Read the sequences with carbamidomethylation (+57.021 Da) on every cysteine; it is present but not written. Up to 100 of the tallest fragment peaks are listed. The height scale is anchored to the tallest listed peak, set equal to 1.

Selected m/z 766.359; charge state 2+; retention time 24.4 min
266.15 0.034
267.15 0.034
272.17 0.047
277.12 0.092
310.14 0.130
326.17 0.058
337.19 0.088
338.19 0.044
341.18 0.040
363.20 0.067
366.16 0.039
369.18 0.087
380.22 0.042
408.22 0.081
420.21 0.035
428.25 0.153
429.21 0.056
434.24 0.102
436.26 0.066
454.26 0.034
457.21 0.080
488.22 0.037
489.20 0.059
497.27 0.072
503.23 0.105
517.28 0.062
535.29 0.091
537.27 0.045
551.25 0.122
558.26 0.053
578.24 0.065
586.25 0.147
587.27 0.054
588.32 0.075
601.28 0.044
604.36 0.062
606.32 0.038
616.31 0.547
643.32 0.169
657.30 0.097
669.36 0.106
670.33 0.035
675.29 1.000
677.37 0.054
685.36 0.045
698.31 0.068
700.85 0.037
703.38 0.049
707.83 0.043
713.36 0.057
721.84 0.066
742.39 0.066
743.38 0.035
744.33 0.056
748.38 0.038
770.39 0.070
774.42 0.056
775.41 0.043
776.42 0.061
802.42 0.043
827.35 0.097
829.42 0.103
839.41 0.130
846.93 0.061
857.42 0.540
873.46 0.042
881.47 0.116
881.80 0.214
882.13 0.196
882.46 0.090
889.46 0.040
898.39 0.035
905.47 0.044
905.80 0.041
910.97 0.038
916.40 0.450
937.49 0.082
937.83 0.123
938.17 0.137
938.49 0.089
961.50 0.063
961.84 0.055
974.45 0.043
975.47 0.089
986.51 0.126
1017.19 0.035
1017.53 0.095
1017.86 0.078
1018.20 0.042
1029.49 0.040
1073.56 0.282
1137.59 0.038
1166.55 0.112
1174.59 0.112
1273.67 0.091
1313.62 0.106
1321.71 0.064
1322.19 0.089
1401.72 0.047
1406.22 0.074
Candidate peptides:
- GMKGELPGSPPDFEA	99%
Monoisotopic mass: 1530.7024 Da; Explained intensity: 47%; Backbone bonds with an ion: 9 of 14; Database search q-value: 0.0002; Peptide ends: one end was not made by the enzyme
Interpreted peaks: 310.14: int PPD, 366.16: y3, 420.21: b9-H2O^2+, 428.25: int KGEL, 429.21: b9^2+, 457.21: int PPDF, 489.20: int PDFE, 503.23: b5, 551.25: int PGSPPD, 578.24: y5, 586.25: int PPDFE, 588.32: a6, 616.31: b6, 657.30: y6-H2O, 675.29: y6, 713.36: b7, 721.84: b14^2+, 742.39: a8, 744.33: y7-H2O, 770.39: b8, 829.42: a9, 839.41: b9-H2O, 857.42: b9, 898.39: y9-H2O, 916.40: y9, 1029.49: y10, 1166.55: b12, 1313.62: b13

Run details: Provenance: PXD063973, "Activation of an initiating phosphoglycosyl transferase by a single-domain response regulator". Sampled organism(s): Myxococcus xanthus DK 1622. Experimental condition: strain: DK1622 background; material: cells. For digestion, trypsin was used. For these measurements the instrument was Orbitrap Exploris 480 and fragmentation was done by HCD.